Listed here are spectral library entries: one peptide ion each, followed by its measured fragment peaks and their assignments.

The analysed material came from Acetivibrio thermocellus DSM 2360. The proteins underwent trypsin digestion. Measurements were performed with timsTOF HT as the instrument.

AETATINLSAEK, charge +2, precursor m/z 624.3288
-----
m/z: 201.090; Int: 80 (b2)
m/z: 256.128; Int: 63
m/z: 258.143; Int: 83 (y2-H2O)
m/z: 284.126; Int: 103 (b3-H2O)
m/z: 302.132; Int: 136 (b3)
m/z: 309.157; Int: 77
m/z: 327.164; Int: 63
m/z: 329.183; Int: 76 (y3-H2O)
m/z: 332.123; Int: 77
m/z: 347.194; Int: 145 (y3)
m/z: 355.161; Int: 152 (b4-H2O)
m/z: 367.162; Int: 61
m/z: 369.211; Int: 140
m/z: 434.224; Int: 326 (y4)
m/z: 438.197; Int: 137
m/z: 456.207; Int: 266 (b5-H2O)
m/z: 470.259; Int: 64
m/z: 474.221; Int: 60 (b5)
m/z: 480.244; Int: 87
m/z: 498.254; Int: 61
m/z: 515.242; Int: 61
m/z: 515.281; Int: 344 (y10-H2O^2)
m/z: 547.306; Int: 256 (y5)
m/z: 551.285; Int: 71
m/z: 570.794; Int: 104
m/z: 571.299; Int: 140
m/z: 597.802; Int: 61
m/z: 606.313; Int: 213
m/z: 614.789; Int: 84
m/z: 615.319; Int: 325 (parent-H2O^2)
m/z: 661.351; Int: 807 (y6)
m/z: 774.436; Int: 519 (y7)
m/z: 776.432; Int: 70
m/z: 857.468; Int: 65 (y8-H2O)
m/z: 859.471; Int: 58
m/z: 875.482; Int: 999 (y8)
m/z: 946.518; Int: 507 (y9)
m/z: 1029.553; Int: 76 (y10-H2O)
m/z: 1030.552; Int: 81 (y10-NH3)
m/z: 1047.563; Int: 661 (y10)
-----
Probability: 99%